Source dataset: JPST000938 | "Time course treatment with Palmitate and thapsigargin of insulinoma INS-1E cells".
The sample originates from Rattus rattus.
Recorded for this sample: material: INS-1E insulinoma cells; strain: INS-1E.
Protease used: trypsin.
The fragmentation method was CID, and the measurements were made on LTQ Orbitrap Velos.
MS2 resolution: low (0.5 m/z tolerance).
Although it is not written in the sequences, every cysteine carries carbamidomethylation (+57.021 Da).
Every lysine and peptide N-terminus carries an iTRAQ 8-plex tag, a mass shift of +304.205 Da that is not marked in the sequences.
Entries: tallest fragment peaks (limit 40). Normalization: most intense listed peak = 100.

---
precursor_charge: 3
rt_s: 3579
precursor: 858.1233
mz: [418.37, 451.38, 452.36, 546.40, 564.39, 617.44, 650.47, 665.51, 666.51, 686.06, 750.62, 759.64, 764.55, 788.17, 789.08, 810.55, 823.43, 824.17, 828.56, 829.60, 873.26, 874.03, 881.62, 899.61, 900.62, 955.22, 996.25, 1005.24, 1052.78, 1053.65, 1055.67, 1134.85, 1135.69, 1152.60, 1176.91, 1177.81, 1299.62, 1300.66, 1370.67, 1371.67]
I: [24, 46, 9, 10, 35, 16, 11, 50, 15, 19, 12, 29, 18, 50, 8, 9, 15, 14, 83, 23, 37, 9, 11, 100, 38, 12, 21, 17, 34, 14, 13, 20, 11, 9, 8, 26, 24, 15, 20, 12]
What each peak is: y1 +K = 451.38; y2 +L = 564.39; y3 +T = 665.51; y4 +Y = 828.56; y5 +A = 899.61; y7 +GV = 1055.67; b1 +I = 418.37; b3 +GA = 546.40; b4 +A = 617.44; b5 +F = 764.55; b9 = 1152.60; b10 +F = 1299.62; b10^2 = 650.47; b11 +A = 1370.67; b11^2 = 686.06; b12^2 +M[Oxidation] = 759.64; b13^2 +G = 788.17; b15^2 +VA = 873.26; y4-H2O = 810.55; y5-H2O = 881.62; b12-H2O^2 = 750.62; b17-H2O^2 = 996.25; b18-H2O^2 = 1052.78; b17^2 or y16-H2O^2 = 1005.24; y1 M+1 = 452.36; y3 M+1 = 666.51; y4 M+1 = 829.60; y5 M+1 = 900.62; b10 M+1 = 1300.66; b11 M+1 = 1371.67
Best candidate: IGAAFTDDGFAM[Oxidation]GVAYTLK
Probability correct: 0.99
Also possible: none in contention
Modified residues: oxidation on M12; Theoretical neutral mass: 2571.3504 Da; Precursor mass error: -0.9 ppm; Share of listed intensity explained: 85%; Bond coverage: 14 of 18; Protein: WASH complex subunit 4 (Washc4, A0ABK0LHS6); Location: 1041-1059; Neutral mass: 2571.348 Da; Order not fixed by the main ion series: G2-A3, T6-G9